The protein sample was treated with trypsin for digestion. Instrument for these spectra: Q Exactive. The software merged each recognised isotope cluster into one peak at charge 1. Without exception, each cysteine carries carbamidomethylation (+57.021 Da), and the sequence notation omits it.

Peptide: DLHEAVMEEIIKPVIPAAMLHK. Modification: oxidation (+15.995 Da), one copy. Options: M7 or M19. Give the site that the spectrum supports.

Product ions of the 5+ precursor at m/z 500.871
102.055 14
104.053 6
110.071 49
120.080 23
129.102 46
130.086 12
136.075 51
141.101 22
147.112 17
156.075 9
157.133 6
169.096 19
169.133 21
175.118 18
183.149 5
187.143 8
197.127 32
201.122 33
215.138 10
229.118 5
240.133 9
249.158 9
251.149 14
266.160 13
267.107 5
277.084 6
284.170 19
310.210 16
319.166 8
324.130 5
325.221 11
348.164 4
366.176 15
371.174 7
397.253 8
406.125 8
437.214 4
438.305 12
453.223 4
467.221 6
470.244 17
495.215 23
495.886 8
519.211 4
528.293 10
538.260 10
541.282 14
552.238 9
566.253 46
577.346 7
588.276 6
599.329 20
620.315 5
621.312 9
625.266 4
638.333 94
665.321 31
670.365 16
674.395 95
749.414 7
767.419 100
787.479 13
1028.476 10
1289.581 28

Supporting ion data: y(5)+ at 599.329, y(6)+ at 670.365 and y(7)+ at 767.419. Fit: M7, not M19. M7 carries the modification: DLHEAVM(ox)EEIIKPVIPAAMLHK.

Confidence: near certain, 99%
Fragment assignments: immonium E 102.055, immonium M 104.053, immonium H 110.071, y(1)-H2O+ 129.102, y(1)-NH3+ 130.086, y(1)+ 147.112, a(2)+ 201.122, b(2)+ 229.118, internal PAA 240.133, y(2)-H2O+ 266.160, y(2)+ 284.170, internal PVI 310.210, internal KPV 325.221, b(3)-H2O+ 348.164, b(3)+ 366.176, internal PAAM 371.174, y(3)+ 397.253, internal M(ox)EE 406.125, internal HEAV 437.214, internal IKPV 438.305, internal AMLH 453.223, a(4)+ 467.221, b(4)+ 495.215, internal M(ox)EEI 519.211, y(4)+ 528.293, a(5)+ 538.260, b(5)+ 566.253, y(5)+ 599.329, internal PAAMLH 621.312, b(6)+ 665.321, y(6)+ 670.365, y(7)+ 767.419